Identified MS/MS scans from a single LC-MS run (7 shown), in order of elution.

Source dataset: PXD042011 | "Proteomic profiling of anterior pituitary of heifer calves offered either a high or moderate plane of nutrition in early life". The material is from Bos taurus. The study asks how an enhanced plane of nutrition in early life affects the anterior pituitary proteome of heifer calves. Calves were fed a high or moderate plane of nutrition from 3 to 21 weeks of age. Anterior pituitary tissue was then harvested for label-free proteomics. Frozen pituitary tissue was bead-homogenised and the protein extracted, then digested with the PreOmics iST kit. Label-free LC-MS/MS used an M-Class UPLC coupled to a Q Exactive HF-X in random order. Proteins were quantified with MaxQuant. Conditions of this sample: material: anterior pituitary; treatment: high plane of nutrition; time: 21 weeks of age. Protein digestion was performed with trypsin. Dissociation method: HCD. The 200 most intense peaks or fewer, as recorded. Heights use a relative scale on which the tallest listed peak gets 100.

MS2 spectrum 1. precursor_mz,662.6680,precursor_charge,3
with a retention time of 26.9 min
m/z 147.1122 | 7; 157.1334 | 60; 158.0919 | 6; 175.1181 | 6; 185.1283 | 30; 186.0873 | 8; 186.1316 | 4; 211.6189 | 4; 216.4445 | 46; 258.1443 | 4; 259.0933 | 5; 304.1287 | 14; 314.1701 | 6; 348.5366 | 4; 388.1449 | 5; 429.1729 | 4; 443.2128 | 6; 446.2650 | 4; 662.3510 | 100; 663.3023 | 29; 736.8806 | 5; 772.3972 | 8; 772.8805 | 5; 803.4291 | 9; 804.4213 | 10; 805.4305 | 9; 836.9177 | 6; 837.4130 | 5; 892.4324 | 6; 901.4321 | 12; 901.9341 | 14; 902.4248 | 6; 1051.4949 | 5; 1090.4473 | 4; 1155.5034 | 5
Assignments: 147.1122 [y1], 736.8806 [y12 2+], 772.3972 [y13 2+], 836.9177 [y14 2+], 901.4321 [y15 2+], 185.1283 [b2], 314.1701 [b3], 443.2128 [b4], 892.4324 [y15-H2O 2+], 157.1334 [a2], 259.0933 [internal-EE], 186.1316 [b2 M+1], 837.4130 [y14 2+ M+1], 901.9341 [y15 2+ M+1]
Proposed sequence: ALEEALEAREEAERQNK (very likely, 90%)

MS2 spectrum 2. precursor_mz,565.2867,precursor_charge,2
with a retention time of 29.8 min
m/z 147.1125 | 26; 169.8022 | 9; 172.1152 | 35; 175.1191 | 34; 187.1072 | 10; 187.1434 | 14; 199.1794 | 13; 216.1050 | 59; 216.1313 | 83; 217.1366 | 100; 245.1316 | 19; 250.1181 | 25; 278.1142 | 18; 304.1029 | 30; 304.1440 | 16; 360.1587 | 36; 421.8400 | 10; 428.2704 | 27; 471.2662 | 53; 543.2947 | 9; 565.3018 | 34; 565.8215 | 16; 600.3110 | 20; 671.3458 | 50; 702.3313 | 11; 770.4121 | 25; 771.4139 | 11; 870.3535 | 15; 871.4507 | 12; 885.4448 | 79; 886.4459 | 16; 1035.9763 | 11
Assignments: 175.1191 [y1], 471.2662 [y4], 600.3110 [y5], 671.3458 [y6], 770.4121 [y7], 885.4448 [y8], 245.1316 [b2], 360.1587 [b3], 217.1366 [a2], 771.4139 [y7 M+1], 886.4459 [y8 M+1]
Proposed sequence: MIDVAEPAQR (near certain, 99%)

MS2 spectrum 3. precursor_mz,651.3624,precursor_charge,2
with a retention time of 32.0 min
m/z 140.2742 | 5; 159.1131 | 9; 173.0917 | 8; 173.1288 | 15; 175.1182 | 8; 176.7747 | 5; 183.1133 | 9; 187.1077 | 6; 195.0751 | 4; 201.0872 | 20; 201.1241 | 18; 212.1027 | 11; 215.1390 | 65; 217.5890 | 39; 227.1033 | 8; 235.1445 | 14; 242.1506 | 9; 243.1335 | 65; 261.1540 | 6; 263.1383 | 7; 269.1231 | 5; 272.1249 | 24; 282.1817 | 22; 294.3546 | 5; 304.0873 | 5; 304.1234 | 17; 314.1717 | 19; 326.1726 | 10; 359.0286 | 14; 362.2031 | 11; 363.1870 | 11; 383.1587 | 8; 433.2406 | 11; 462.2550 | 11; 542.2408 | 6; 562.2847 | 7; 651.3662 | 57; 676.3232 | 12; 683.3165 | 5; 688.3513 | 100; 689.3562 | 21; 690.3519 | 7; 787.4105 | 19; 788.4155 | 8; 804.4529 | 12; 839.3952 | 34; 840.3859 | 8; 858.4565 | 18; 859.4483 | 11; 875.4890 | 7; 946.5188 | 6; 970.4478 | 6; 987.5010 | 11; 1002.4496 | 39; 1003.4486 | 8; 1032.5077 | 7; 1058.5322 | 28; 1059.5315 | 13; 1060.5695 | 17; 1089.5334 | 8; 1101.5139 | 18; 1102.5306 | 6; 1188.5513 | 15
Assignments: 175.1182 [y1], 804.4529 [y8], 875.4890 [y9], 946.5188 [y10], 1060.5695 [y11], 242.1506 [b2], 858.4565 [y9-NH3]
Proposed sequence: LQNAASATTLVGR (very likely, 90%)
Probably co-isolated: LEAEAVPEVSEK [z=2] - 243.1335 [b2], 314.1717 [b3], 363.1870 [y3], 462.2550 [y4], 688.3513 [y6], 787.4105 [y7], 987.5010 [y9], 1058.5322 [y10]

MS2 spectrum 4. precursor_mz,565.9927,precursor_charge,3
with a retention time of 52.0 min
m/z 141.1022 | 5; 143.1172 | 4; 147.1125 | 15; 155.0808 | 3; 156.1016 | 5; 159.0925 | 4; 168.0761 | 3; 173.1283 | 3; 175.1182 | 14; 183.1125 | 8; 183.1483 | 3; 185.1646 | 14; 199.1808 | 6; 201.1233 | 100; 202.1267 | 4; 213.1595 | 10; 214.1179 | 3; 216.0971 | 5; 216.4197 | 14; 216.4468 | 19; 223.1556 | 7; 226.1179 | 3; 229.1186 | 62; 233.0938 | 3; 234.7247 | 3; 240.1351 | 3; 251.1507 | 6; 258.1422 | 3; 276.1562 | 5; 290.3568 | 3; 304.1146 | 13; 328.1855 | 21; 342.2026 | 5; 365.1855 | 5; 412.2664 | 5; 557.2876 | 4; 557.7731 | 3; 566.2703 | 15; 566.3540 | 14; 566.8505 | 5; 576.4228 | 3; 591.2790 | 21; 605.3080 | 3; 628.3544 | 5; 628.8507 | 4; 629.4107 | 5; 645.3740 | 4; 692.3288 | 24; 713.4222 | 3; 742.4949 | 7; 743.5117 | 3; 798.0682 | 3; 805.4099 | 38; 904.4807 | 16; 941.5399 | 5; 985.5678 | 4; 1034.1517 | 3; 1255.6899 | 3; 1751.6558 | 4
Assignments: 147.1125 [y1], 412.2664 [y3], 713.4222 [y6], 941.5399 [y8], 1255.6899 [y11], 628.3544 [y11 2+], 229.1186 [b2], 342.2026 [b3], 201.1233 [a2], 328.1855 [internal-VDL], 202.1267 [a2 M+1], 628.8507 [y11 2+ M+1]
Proposed sequence: DIIVTNVDLTSIHKK (near certain, 99%)

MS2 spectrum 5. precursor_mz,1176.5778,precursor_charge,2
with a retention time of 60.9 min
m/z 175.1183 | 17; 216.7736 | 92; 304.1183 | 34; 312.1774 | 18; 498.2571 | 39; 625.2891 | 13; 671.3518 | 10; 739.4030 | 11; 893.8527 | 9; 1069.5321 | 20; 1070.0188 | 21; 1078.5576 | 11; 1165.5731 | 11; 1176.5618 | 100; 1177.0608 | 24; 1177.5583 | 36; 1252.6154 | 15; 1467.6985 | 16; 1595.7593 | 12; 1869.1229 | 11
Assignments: 175.1183 [y1], 312.1774 [y2], 498.2571 [y3], 739.4030 [y6], 1078.5576 [y10], 1165.5731 [y11], 1252.6154 [y12], 1467.6985 [y14], 1595.7593 [y15], 1069.5321 [y20 2+], 671.3518 [internal-PGFLQQ]
Proposed sequence: DVPGFLQQSQSSGPGQAAVWHR (very likely, 90%)

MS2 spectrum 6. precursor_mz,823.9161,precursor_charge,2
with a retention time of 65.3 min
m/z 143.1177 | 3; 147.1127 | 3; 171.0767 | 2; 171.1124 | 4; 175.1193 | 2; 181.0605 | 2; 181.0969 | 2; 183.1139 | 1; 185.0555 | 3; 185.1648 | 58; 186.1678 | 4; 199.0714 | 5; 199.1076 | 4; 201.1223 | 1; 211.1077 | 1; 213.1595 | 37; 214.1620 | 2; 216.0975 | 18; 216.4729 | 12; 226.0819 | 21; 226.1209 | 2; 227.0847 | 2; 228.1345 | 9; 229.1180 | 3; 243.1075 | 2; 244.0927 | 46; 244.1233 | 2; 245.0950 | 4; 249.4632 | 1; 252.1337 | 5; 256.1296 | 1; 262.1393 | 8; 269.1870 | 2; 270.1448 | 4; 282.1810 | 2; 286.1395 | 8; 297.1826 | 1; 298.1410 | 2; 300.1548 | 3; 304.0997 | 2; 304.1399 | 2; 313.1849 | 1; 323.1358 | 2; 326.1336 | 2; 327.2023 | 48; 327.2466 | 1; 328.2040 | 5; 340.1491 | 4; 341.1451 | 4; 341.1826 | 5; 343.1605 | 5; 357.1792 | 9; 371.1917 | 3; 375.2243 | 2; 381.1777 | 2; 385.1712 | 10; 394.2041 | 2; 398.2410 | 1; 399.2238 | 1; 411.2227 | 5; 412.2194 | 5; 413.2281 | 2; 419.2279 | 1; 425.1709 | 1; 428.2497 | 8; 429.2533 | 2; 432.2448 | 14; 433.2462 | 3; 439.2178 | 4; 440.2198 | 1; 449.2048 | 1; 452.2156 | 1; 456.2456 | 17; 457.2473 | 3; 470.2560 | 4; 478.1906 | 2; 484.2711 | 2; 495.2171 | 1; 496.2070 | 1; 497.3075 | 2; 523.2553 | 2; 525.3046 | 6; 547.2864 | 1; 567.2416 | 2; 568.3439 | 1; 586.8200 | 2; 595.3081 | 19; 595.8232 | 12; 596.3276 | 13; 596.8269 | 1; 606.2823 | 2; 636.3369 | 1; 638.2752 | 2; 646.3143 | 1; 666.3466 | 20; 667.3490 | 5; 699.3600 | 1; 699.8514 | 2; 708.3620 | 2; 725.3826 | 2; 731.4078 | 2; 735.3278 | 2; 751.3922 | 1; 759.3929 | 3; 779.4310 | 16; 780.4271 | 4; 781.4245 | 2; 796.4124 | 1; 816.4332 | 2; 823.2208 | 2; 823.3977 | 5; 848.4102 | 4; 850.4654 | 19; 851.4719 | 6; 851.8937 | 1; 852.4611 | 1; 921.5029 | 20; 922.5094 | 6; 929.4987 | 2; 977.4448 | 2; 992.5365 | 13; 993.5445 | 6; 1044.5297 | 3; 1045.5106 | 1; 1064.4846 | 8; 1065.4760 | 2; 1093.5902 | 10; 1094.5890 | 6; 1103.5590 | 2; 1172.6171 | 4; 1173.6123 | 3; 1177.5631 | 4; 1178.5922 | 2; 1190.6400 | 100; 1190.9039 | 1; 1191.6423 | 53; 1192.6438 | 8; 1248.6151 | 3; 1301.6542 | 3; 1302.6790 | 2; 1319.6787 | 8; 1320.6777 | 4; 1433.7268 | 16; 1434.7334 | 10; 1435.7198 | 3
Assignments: 175.1193 [y1], 606.2823 [y5], 735.3278 [y6], 848.4102 [y7], 977.4448 [y8], 1064.4846 [y9], 1177.5631 [y10], 1248.6151 [y11], 171.1124 [b2], 286.1395 [b3], 399.2238 [b4], 470.2560 [b5], 143.1177 [a2]
Proposed sequence: AVDLALSELESQTDR (very likely, 90%)
Probably co-isolated: VINEPTAAALAYGLDK [z=2] - 147.1127 [y1], 213.1595 [b2], 262.1393 [y2], 327.2023 [b3], 375.2243 [y3], 432.2448 [y4], 456.2456 [b4], 595.3081 [y5], 666.3466 [y6], 725.3826 [b7], 779.4310 [y7], 850.4654 [y8], 921.5029 [y9], 992.5365 [y10], 1093.5902 [y11], 1190.6400 [y12], 1319.6787 [y13], 1433.7268 [y14]

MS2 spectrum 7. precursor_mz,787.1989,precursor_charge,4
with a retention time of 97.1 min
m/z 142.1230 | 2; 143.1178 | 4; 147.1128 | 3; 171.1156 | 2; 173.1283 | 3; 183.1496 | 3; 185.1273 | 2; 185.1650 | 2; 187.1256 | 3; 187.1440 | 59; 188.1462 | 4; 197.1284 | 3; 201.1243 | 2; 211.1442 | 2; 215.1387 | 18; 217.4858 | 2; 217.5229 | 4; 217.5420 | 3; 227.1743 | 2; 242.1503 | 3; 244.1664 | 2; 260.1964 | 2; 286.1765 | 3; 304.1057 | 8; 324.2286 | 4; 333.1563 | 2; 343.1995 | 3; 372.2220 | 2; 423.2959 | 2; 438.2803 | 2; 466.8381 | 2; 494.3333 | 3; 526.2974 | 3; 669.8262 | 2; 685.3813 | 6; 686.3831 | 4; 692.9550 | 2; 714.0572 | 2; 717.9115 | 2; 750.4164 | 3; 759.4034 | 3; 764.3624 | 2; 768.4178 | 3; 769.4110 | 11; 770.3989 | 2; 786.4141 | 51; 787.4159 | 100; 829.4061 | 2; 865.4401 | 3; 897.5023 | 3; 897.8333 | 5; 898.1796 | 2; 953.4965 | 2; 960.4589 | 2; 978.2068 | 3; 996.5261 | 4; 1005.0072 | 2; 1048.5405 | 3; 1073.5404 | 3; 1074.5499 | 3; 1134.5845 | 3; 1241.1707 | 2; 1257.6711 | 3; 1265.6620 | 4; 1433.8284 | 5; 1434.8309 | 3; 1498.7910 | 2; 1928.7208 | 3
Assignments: 147.1128 [y1], 260.1964 [y2], 526.2974 [y4], 996.5261 [y8], 1433.8284 [y12], 953.4965 [y16 2+], 897.5023 [y23 3+], 215.1387 [b2], 286.1765 [b3], 343.1995 [b4], 197.1284 [b2-H2O], 187.1440 [a2], 183.1496 [internal-LP-CO], 185.1273 [internal-LA], 211.1442 [internal-LP], 227.1743 [internal-LL], 242.1503 [internal-LAG], 324.2286 [internal-LPL], 423.2959 [internal-PLLV], 494.3333 [internal-PLLVA], 188.1462 [a2 M+1], 897.8333 [y23 3+ M+1], 1434.8309 [y12 M+1]
Proposed sequence: TLAGLPLLVAYKEDEVPVLKDELIHELK (very likely, 90%)